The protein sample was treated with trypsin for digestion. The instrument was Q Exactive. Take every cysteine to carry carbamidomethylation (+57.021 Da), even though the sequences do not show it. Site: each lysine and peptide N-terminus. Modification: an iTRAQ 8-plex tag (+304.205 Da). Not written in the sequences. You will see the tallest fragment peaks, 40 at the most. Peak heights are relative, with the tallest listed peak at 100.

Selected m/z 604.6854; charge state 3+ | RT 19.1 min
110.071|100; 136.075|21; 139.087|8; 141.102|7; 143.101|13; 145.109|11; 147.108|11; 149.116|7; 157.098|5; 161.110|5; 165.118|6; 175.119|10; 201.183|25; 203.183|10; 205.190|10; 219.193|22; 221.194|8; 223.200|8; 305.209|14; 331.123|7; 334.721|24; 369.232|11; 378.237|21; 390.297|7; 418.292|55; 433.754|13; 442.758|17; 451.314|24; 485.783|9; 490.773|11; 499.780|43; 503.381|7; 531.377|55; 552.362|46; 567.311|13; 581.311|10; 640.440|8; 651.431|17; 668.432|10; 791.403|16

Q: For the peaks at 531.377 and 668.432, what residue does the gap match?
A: Observed 137.055, residue mass 137.059, matched to histidine (H).

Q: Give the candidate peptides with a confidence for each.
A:
* LLHSENYVTK (high, 99%)

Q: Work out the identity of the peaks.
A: 451.314 (y1), 552.362 (y2), 651.431 (y3), 418.292 (b1), 531.377 (b2), 668.432 (b3), 334.721 (b3++), 378.237 (b4++), 442.758 (b5++), 499.780 (b6++), 581.311 (b7++), 369.232 (b4-H2O++), 433.754 (b5-H2O++), 490.773 (b6-H2O++), 390.297 (a1), 503.381 (a2), 640.440 (a3), 331.123 (internal SEN), 110.071 (immonium H), 136.075 (immonium Y), 305.209 (whole tag)

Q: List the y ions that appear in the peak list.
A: y1, y2 and y3.

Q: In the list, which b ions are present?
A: b1, b2, b3, b4, b5, b6 and b7.

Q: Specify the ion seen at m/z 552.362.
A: m/z 552.362 = y2; the last 2 residues (TK), charge 1+.

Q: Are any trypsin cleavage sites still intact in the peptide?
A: Count: 0.